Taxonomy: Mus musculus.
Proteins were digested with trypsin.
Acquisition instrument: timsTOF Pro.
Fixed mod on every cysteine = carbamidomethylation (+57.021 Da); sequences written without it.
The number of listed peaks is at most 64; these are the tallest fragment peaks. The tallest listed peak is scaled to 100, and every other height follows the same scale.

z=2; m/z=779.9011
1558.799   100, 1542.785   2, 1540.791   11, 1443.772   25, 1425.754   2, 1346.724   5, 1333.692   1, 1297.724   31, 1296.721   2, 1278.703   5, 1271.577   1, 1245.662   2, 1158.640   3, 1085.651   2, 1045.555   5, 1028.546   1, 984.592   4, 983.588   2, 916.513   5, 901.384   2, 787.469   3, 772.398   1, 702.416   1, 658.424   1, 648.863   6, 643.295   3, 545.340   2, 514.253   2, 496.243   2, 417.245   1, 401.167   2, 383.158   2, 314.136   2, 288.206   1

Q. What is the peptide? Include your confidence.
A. DPTSLEEEIKEIR
Confidence: 99%
Other candidates: none close

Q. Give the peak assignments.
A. y2 288.206 | b3 314.136 | b4-18 383.158 | b4 401.167 | y3 417.245 | b5-18 496.243 | b5 514.253 | y4 545.340 | b6 643.295 | y5 658.424 | y6 787.469 | b8 901.384 | y7 916.513 | y8 1045.555 | y9 1158.640 | y10 1245.662 | y11 1346.724 | y12-18 1425.754 | y12 1443.772 | prec 1558.799

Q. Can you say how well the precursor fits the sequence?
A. Calculated m/z 779.9016 implies an error of -0.6 ppm.

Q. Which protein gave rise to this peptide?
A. Glycerol-3-phosphate acyltransferase 4 (Gpat4, Q8K2C8), residues 84 to 96.

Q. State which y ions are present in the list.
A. y2, y3, y4, y5, y6, y7, y8, y9, y10, y11 and y12.

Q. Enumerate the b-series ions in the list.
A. b3, b4, b5, b6 and b8.